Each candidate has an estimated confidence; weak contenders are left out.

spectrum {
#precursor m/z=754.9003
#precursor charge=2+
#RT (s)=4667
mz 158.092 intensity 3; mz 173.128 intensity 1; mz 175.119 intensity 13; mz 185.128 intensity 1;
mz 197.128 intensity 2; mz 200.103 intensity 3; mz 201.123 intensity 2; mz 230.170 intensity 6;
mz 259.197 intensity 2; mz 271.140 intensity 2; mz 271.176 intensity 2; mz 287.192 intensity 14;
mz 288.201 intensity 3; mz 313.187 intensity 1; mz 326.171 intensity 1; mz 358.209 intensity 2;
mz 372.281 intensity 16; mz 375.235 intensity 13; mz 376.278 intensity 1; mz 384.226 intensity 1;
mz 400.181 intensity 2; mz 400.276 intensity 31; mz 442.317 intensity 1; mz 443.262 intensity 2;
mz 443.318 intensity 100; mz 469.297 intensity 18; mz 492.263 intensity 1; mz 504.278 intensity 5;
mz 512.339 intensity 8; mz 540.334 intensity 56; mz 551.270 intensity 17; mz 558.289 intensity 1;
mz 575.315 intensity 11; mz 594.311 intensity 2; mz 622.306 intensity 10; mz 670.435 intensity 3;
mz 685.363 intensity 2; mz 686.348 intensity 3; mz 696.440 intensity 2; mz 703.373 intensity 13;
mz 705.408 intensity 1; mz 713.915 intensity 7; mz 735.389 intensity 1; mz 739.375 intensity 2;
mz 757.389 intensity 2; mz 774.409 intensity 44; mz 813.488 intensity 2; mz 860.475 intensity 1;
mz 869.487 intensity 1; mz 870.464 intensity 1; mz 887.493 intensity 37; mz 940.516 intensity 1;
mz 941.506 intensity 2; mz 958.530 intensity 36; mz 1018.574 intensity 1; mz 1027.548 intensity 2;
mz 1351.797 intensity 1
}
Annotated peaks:
175.119 → y1
288.201 → y2
375.235 → y3
504.278 → y4
575.315 → y5
703.373 → y6
774.409 → y7
887.493 → y8
958.530 → y9
287.192 → b1
400.276 → b2
551.270 → b3
622.306 → b4
735.389 → b5
158.092 → y1-17
271.176 → y2-17
358.209 → y3-17
558.289 → y5-17
685.363 → y6-18
686.348 → y6-17
757.389 → y7-17
869.487 → y8-18
870.464 → y8-17
940.516 → y9-18
941.506 → y9-17
259.197 → a1
372.281 → a2
594.311 → a4
173.128 → int(SL-28)
185.128 → int(AI)
200.103 → int(AQ)
201.123 → int(SL)
271.140 → int(AQA)
313.187 → int(IAQ)
384.226 → int(AIAQ)
400.181 → int(AQAE)
230.170 → whole tag
Possible identities: {"[TMT6plex]-GLC[Trioxidation]AIAQAESLR": "fairly confident"}
Calculated mass: 1507.7867 Da
Explained intensity: 59%

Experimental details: Organisms in this study: Homo sapiens and Mus musculus. Sample conditions: method: TMT isobaric labelling, high pH reversed-phase fractionation, nanoLC-MS/MS DDA; fraction: fraction 10. Digestion was done with trypsin. Frag. method: HCD.